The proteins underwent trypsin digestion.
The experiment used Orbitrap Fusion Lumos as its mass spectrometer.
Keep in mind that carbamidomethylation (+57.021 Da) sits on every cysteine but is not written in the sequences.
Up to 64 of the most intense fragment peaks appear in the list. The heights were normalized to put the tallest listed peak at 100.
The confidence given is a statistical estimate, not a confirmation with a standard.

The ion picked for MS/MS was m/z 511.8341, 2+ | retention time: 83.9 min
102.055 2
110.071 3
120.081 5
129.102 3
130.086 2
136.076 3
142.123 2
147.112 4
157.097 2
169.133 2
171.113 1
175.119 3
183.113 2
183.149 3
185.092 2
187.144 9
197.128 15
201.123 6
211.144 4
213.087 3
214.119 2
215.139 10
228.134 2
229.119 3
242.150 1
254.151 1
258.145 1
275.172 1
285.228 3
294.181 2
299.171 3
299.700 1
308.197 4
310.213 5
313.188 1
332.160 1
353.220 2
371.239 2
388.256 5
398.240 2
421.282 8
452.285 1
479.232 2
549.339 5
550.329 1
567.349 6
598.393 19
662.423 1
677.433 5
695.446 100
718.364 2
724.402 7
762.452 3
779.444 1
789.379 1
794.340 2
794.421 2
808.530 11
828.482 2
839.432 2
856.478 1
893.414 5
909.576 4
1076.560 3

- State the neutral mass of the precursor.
  1021.654 Da, where the mass equals 2 times (m/z − 1.00728).

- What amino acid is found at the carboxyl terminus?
  Lysine (K).

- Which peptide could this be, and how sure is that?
  LTLPPILQK [very high]

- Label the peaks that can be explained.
  y1-H2O 129.102
y1-NH3 130.086
y1 147.112
LP-CO internal 183.149
a2 187.144
b2-H2O 197.128
LP internal 211.144
b2 215.139
LQ internal 242.150
y2-NH3 258.145
y2 275.172
y5²⁺ 299.700
LPP internal 308.197
b3-H2O 310.213
y3 388.256
LPPI internal 421.282
PILQ internal 452.285
PPILQ internal 549.339
y5 598.393
y6 695.446
y7 808.530
y8 909.576

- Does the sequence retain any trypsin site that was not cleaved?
  No missed cleavages.

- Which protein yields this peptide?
  Uncharacterized protein (g.40246, A0A1B6GFT0, Cuerna arida), residues 1156 to 1164.

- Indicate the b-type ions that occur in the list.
  b2.